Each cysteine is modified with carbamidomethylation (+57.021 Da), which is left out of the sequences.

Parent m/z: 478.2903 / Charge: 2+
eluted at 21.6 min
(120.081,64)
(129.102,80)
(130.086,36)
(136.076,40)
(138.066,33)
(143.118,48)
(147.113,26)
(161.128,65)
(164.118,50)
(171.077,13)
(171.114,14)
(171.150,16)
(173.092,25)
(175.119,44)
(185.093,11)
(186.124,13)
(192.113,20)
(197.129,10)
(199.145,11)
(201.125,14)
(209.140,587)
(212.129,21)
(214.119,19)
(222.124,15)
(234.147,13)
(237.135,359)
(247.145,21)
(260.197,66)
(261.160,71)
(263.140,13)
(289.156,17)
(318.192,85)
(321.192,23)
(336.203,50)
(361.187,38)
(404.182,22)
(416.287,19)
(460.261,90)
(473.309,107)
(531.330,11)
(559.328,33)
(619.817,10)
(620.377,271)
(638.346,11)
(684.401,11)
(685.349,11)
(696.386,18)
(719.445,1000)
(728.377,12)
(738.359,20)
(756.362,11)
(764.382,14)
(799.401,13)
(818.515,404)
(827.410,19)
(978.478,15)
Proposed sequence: HVVFGK[+42.0106]VK (probable)
PTMs: acetylation on K6
From protein: Peptidyl-prolyl cis-trans isomerase A (PPIA, P62937)
Organism: Homo sapiens
Peak identities: 719.445 (y_6), 209.140 (a_2), 818.515 (y_7), 237.135 (b_2), 620.377 (y_5), 473.309 (y_4), 318.192 (b_3-H2O), 129.102 (y_1-H2O), 120.081 (immonium F), 336.203 (b_3), 143.118 (immonium K(ac)), 130.086 (y_1-NH3), 147.113 (y_1), 247.145 (int(VF)), 416.287 (y_3), 171.150 (int(VV-CO)), 199.145 (int(VV))

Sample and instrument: The biological material was derived from Homo sapiens. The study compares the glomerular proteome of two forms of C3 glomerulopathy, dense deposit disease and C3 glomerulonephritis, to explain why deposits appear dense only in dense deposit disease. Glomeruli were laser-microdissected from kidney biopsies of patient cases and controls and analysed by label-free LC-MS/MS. Experimental condition: material: laser-microdissected glomeruli (FFPE kidney biopsy). Protein digestion was performed with trypsin.